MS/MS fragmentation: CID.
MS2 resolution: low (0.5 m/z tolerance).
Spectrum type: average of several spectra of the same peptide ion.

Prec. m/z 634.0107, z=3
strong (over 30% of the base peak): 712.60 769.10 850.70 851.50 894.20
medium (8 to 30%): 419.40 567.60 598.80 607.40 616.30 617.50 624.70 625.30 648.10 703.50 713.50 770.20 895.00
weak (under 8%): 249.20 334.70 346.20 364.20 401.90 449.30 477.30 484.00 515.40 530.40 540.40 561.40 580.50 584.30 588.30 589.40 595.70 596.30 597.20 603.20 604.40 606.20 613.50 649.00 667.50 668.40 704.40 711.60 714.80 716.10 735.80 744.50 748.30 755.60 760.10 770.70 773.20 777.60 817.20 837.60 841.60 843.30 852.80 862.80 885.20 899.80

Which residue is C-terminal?
R (arginine).

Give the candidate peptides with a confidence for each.
ISYLESQLEGLHELLR, 99%

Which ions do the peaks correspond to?
mz,ion
346.20,b3-H2O
364.20,b3
419.40,y7^2+
477.30,b4
530.40,y4
540.40,y9^2+
567.60,y14^3+
604.40,y10^2+
606.20,b5
648.10,y11^2+
667.50,y5
703.50,y12-H2O^2+
712.60,y12^2+
769.10,y13^2+
837.60,y7
850.70,y14^2+
894.20,y15^2+

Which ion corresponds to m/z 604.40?
That peak, m/z 604.40, is y10^2+: the last 10 residues (QLEGLHELLR), charge 2+.